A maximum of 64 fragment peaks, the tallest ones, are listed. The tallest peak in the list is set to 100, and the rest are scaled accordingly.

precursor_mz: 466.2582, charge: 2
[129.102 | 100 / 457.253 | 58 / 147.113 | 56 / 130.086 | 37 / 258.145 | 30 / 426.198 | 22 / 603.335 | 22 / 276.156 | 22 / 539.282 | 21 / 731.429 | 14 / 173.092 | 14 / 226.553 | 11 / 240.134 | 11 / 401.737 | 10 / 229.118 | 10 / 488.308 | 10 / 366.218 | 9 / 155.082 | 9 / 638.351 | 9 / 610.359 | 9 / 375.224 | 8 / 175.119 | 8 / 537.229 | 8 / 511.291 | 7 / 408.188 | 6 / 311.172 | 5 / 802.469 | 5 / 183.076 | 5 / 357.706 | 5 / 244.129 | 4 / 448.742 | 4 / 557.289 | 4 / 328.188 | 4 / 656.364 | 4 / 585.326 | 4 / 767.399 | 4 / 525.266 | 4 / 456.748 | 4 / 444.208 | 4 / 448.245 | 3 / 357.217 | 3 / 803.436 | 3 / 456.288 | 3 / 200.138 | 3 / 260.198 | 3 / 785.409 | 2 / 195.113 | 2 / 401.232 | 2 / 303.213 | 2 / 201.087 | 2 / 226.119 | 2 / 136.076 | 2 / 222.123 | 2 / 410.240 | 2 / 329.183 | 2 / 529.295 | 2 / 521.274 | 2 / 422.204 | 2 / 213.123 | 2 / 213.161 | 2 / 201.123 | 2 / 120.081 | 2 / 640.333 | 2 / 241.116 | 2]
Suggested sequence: EAKDLVEK
Certainty: near certain, 99%
Runners-up: none found
Calculated mass: 930.5022 Da
Mass error: -0.4 ppm
Matched intensity: 81%
Cleavages seen: 7 of 7
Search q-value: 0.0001
Organism: Fervidobacterium pennivorans
Stretches of unproven order: none
Peaks accounted for:
129.102: y1-H2O
130.086: y1-NH3
147.113: y1
173.092: a2
183.076: b2-H2O
200.138: int AK
201.087: b2
201.123: int DL-CO
213.161: int LV
229.118: int DL
244.129: int KD
258.145: y2-H2O
276.156: y2
311.172: b3-H2O
328.188: int DLV
329.183: b3
357.217: y3-H2O
357.706: y6-NH3++
366.218: y6++
375.224: y3
401.737: y7++
426.198: b4-H2O
444.208: b4
457.253: parent-H2O++
488.308: y4
529.295: a5
539.282: b5-H2O
557.289: b5
585.326: y5-H2O
603.335: y5
638.351: b6-H2O
656.364: b6
731.429: y6
767.399: b7-H2O
785.409: b7
802.469: y7

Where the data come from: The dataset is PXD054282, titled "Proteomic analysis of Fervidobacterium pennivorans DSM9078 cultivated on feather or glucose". The analysed material came from Fervidobacterium pennivorans DSM 9078. Experimental condition: strain: DSM 9078; genome: CP003260. The proteins were cleaved with trypsin. Note that the instrument was Orbitrap Exploris 480.